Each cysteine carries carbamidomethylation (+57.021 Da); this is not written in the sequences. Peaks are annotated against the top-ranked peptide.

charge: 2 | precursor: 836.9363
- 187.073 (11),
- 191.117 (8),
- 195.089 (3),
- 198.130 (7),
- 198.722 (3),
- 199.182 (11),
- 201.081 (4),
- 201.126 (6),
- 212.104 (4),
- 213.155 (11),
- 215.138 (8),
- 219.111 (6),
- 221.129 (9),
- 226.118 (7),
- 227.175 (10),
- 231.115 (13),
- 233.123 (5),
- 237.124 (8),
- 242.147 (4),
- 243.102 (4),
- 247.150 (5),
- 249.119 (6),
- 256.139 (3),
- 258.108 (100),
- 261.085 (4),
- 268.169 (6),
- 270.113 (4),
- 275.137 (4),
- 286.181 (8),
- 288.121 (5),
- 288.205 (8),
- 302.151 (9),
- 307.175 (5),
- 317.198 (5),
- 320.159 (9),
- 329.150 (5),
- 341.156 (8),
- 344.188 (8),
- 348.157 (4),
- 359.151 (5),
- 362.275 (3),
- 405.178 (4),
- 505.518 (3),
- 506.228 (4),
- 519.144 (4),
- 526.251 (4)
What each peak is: [(288.21, "y2"), (187.07, "b2"), (258.11, "b3"), (405.18, "b4"), (506.23, "b5"), (348.16, "int. EAF")]
Likeliest peptide: GEAFTLAATVFNYLR 0.70
Precursor neutral mass: 1671.858 Da

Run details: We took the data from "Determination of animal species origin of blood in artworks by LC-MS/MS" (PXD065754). Conditions of this sample: extract: tryptic peptide digest. Enzyme: trypsin. The mass spectrometer used for acquisition was timsTOF HT.